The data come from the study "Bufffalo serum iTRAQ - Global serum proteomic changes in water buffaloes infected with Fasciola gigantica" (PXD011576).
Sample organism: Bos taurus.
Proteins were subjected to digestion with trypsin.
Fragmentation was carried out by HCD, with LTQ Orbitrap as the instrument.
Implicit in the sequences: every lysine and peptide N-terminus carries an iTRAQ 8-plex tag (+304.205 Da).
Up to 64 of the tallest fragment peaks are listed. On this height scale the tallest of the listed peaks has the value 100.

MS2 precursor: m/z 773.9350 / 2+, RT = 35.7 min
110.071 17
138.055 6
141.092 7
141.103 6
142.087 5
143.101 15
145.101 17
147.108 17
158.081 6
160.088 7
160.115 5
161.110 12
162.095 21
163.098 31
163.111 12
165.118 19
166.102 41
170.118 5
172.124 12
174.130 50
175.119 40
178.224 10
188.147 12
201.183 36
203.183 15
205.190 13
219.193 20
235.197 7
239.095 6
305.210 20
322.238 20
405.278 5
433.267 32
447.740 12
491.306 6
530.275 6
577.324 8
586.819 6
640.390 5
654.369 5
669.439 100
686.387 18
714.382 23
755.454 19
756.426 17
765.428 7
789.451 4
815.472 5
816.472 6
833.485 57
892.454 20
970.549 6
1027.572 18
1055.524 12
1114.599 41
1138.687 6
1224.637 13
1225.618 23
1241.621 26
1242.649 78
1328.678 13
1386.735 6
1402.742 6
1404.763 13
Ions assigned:
mz,ion
175.12,y1 +R
833.49,y7
970.55,y8 +H
1027.57,y9 +G
1114.60,y10 +S
433.27,b1 +Q
577.32,b3 +SG
714.38,b4 +H
530.28,b7^2+ +PTF
586.82,b8^2+ +L
815.47,y7-H2O
816.47,y7-NH3
447.74,b6-H2O^2+
405.28,a1
686.39,a4
765.43,prec-NH3^2+
110.07,Imm-H
305.21,cleaved tag
Best hit: QSGHPTFLVTR - 99%
Elemental formula: C62[13C]7H111N20[15N]O19
Calculated monoisotopic mass: 1545.8570 Da
Precursor mass error: -1.0 ppm
Share of listed intensity explained: 29%
Backbone bonds with an ion: 7 of 10
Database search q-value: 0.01
Organism: Bos taurus
Observed mass: 1545.855 Da
Residues the ladder does not order: P5-F7, V9-T10